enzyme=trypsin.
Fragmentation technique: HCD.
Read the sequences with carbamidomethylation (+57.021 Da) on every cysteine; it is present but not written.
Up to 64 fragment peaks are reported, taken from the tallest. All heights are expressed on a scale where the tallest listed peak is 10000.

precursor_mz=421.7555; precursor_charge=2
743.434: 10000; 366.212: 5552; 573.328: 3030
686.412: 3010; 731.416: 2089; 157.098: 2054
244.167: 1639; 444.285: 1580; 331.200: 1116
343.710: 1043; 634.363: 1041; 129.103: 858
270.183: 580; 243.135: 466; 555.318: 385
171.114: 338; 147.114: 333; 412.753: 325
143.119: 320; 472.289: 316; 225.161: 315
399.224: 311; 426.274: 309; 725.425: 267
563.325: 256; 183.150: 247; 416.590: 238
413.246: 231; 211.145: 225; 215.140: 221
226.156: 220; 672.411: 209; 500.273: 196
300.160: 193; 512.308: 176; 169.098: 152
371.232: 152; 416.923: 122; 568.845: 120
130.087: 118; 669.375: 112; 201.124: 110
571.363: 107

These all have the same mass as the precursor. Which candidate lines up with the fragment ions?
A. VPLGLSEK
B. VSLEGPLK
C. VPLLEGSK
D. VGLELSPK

Option D. Totals of matched b and y ions: 2 for A, 2 for B, 2 for C and 12 for D.

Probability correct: 99%
Peak identities: 129.103 a2; 130.087 y1-NH3; 143.119 int. GL-CO; 147.114 y1; 157.098 b2; 171.114 int. GL; 201.124 int. LS; 215.140 int. LE-CO; 226.156 y2-H2O; 243.135 int. LE; 244.167 y2; 270.183 b3; 300.160 int. GLE; 331.200 y3; 343.710 y6++; 371.232 a4; 399.224 b4; 412.753 prec-H2O++; 413.246 prec-NH3++; 426.274 y4-H2O; 444.285 y4; 512.308 b5; 555.318 y5-H2O; 573.328 y5; 686.412 y6; 725.425 y7-H2O; 743.434 y7